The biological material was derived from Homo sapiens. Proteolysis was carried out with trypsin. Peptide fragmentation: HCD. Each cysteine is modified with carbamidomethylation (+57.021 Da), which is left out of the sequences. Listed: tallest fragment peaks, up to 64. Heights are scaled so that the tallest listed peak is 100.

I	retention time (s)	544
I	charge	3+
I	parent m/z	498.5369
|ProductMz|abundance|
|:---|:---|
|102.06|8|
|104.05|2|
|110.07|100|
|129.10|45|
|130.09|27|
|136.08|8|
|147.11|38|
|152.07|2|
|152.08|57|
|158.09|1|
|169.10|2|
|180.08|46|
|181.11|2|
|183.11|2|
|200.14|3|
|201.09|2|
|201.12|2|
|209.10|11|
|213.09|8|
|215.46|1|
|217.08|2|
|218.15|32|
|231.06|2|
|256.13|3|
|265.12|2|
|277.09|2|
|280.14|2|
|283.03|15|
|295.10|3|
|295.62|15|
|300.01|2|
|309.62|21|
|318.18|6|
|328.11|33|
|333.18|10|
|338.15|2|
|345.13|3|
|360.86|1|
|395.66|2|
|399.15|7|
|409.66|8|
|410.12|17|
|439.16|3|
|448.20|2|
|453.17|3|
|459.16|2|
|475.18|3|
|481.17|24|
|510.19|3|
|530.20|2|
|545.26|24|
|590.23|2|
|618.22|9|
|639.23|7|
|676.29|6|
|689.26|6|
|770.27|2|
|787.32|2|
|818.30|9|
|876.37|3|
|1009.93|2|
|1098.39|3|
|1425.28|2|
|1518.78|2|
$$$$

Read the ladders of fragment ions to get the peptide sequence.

The precursor is at m/z 498.5369, its charge is 3+, and its neutral mass is 1492.589 Da.

y-ion series, C-terminus onward, starting at 19.018 (water plus a proton):
y1 147.11: +128.09 = K
y2 218.15: +71.04 = A
y3 333.18: +115.03 = D
y4 448.20: +115.02 = D
y5 545.26: +97.06 = P
y6 676.29: +131.03 = M
y8 876.37: +200.08 = a gap that may be A + E (this step gives no order)
Remainder from the last y ion to MH+: 617.23 = an unresolved gap

The b ions, taken from the N-terminus, build up from a proton (1.007):
b1 180.08: +179.07 = H with the terminal +42.01
b2 295.10: +115.02 = D
b3 410.12: +115.02 = D
b4 481.17: +71.05 = A
b5 618.22: +137.05 = H
b6 689.26: +71.04 = A
b7 818.30: +129.04 = E

(+42.01)-HDDAHAEMPDDAK is the matched peptide, and its calculated mass is 1492.589 Da.

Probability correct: 99%
Interpreted peaks:
  147.11 y1
  218.15 y2
  333.18 y3
  448.20 y4
  545.26 y5
  676.29 y6
  876.37 y8
  180.08 b1
  295.10 b2
  410.12 b3
  481.17 b4
  618.22 b5
  309.62 b5²⁺
  689.26 b6
  345.13 b6²⁺
  818.30 b7
  409.66 b7²⁺
  475.18 b8²⁺
  129.10 y1-H2O
  130.09 y1-NH3
  200.14 y2-H2O
  201.12 y2-NH3
  787.32 y7-H2O
  277.09 b2-H2O
  152.08 a1
  453.17 a4
  590.23 a5
  181.11 int. AH-CO
  201.09 int. AE
  209.10 int. AH
  213.09 int. PD
  231.06 int. DD
  280.14 int. AHA
  328.11 int. PDD
  399.15 int. PDDA
  439.16 int. DDAH
  459.16 int. MPDD
  102.06 immonium E
  104.05 immonium M
  110.07 immonium H